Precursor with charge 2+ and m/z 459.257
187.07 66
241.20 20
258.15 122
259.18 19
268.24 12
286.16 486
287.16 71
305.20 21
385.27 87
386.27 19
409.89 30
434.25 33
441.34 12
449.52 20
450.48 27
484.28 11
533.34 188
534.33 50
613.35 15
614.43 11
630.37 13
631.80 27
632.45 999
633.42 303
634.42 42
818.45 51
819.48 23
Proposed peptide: VWVVEGTK
Match probability: 99%
PTMs: none | Molecular formula: C43H68N10O12 | Monoisotopic mass: 916.5018 Da | Explained intensity: 89% | Bonds covered: 5 of 7 | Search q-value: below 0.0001 | Measured neutral mass: 916.499 Da | Order not shown by the fragments: G6-K8
Explained peaks:
187.07 66 ?
241.20 20 ?
258.15 122 a2
259.18 19 ?
268.24 12 ?
286.16 486 b2
287.16 71 ?
305.20 21 y3
385.27 87 b3
386.27 19 b3 M+1
409.89 30 y7^2+
434.25 33 y4
441.34 12 ?
449.52 20 ?
450.48 27 precursor-H2O^2+
484.28 11 b4
533.34 188 y5
534.33 50 y5 M+1
613.35 15 b5
614.43 11 ?
630.37 13 ?
631.80 27 ?
632.45 999 y6
633.42 303 y6 M+1
634.42 42 ?
818.45 51 y7
819.48 23 y7 M+1

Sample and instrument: Digestion protease: trypsin. Which instrument? LTQ Orbitrap Velos. Fragments were measured at unit resolution, so match them within 0.5 m/z.